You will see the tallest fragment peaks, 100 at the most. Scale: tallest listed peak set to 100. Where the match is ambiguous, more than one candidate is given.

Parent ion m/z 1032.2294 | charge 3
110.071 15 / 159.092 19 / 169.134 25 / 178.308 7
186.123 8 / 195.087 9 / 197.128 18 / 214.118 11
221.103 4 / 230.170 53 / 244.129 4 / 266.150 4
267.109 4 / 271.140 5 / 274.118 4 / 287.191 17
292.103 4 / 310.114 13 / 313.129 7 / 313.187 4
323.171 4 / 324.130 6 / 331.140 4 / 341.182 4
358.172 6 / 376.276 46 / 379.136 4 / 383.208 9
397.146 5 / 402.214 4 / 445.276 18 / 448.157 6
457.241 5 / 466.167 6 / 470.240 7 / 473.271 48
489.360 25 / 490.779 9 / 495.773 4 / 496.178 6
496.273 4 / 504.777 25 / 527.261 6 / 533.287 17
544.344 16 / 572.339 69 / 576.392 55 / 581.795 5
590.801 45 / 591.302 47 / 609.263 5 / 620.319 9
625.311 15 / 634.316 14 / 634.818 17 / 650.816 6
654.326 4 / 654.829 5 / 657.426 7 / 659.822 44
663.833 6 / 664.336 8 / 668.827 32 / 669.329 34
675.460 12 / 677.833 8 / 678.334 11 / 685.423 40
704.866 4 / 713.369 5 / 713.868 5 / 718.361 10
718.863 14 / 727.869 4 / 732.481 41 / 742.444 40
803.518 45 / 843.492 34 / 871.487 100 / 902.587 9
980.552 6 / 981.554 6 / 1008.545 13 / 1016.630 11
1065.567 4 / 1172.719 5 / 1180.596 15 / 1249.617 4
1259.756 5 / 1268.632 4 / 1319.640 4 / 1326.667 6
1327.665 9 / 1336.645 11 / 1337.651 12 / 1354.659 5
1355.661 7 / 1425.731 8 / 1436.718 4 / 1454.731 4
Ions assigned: 376.28 -> y1; 489.36 -> y2; 576.39 -> y3; 675.46 -> y4; 732.48 -> y5; 803.52 -> y6; 902.59 -> y7; 1016.63 -> y8; 1172.72 -> y10; 1259.76 -> y11; 287.19 -> b1; 473.27 -> b2; 572.34 -> b3; 685.42 -> b4; 742.44 -> b5; 871.49 -> b6; 1008.55 -> b7; 504.78 -> b7 2+; 1065.57 -> b8; 533.29 -> b8 2+; 1180.60 -> b9; 590.80 -> b9 2+; 634.32 -> b10 2+; 1354.66 -> b11; 677.83 -> b11 2+; 495.77 -> b7-H2O 2+; 581.80 -> b9-H2O 2+; 1249.62 -> b10-H2O; 625.31 -> b10-H2O 2+; 1336.65 -> b11-H2O; 668.83 -> b11-H2O 2+; 718.36 -> b12-H2O 2+; 445.28 -> a2; 544.34 -> a3; 657.43 -> a4; 843.49 -> a6; 980.55 -> a7; 1326.67 -> a11; 169.13 -> VP-CO internal; 186.12 -> VN-CO internal; 195.09 -> HG internal; 197.13 -> VP internal; 214.12 -> VN internal; 244.13 -> SGV internal; 267.11 -> EH internal; 271.14 -> GVN internal; 274.12 -> WS internal; 310.11 -> HGD internal; 313.13 -> WSG-H2O internal; 313.19 -> VNV internal; 324.13 -> GEH internal; 331.14 -> WSG internal; 358.17 -> SGVN internal; 383.21 -> PVW internal; 397.15 -> HGDS internal; 470.24 -> PVWS internal; 527.26 -> PVWSG internal; 110.07 -> immonium H; 159.09 -> immonium W; 230.17 -> whole tag; 496.27 -> b7-H2O 2+ M+1; 591.30 -> b9 2+ M+1; 634.82 -> b10 2+ M+1; 669.33 -> b11-H2O 2+ M+1; 678.33 -> b11 2+ M+1; 718.86 -> b12-H2O 2+ M+1; 981.55 -> a7 M+1; 1327.67 -> a11 M+1; 1337.65 -> b11-H2O M+1; 1355.66 -> b11 M+1
Proposed sequence: [+229.1629]-GWVLGEHGDSSVPVWSGVNVAGVSLK[+229.1629] - 99%
Chemical formula: C135[13C]8H222N34[15N]2O40; Monoisotopic mass: 3093.6653 Da; Precursor mass error: +0.3 ppm; Share of listed intensity explained: 87%; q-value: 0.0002; Source protein: L-lactate dehydrogenase A chain (Ldha, P06151); Residues: 187-212; Species: Mus musculus; Precursor neutral mass: 3093.666 Da; Specificity: one end was not made by the enzyme

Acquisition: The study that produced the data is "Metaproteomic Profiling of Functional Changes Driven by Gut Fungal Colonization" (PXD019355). The specimen is from Mus musculus. Jejunal tissue lysed by bead-beating, trypsin digested, TMT 6-plex labelled, C18 nanoLC 120 min gradient, Orbitrap Fusion Lumos with MS2 and MS3 (SPS) acquisition. Experimental condition: material: jejunal tissue. Cleaved with trypsin. Fragmentation: HCD; instrument: Orbitrap Fusion Lumos.